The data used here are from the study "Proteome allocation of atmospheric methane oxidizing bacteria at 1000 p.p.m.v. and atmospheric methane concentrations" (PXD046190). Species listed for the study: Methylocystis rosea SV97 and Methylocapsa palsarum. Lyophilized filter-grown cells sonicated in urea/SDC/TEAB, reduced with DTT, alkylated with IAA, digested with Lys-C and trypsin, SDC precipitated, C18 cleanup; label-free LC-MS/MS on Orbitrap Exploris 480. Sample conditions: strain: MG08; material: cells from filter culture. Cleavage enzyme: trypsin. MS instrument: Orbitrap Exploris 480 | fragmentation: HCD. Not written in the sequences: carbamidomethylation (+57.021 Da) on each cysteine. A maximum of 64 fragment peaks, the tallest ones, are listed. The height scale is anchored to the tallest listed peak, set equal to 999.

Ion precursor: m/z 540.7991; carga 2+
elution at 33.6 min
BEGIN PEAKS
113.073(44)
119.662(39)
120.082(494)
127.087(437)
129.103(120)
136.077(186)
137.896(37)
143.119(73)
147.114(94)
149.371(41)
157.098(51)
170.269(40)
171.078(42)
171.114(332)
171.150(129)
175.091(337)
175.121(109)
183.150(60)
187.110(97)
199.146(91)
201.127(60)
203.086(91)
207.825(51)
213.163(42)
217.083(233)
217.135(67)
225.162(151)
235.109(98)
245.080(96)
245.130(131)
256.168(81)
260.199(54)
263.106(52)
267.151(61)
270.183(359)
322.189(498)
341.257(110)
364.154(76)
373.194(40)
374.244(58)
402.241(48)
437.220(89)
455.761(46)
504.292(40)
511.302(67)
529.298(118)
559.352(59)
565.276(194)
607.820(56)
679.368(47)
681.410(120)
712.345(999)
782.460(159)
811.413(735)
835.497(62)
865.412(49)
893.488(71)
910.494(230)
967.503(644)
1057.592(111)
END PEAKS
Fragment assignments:
mz,ion
175.12,y(1)
322.19,y(2)
437.22,y(3)
565.28,y(4)
712.35,y(5)
811.41,y(6)
910.49,y(7)
967.50,y(8)
171.11,b(2)
270.18,b(3)
143.12,a(2)
129.10,int. GV-CO
157.10,int. GV
171.15,int. VV-CO
199.15,int. VV
235.11,int. DF-CO
256.17,int. GVV
263.11,int. DF
120.08,immonium F
Peptide call: IGVVFQDFR
Confidence: secure
Modifications: none
Molecular formula: C51H77N13O13
Monoisotopic mass: 1079.5764 Da
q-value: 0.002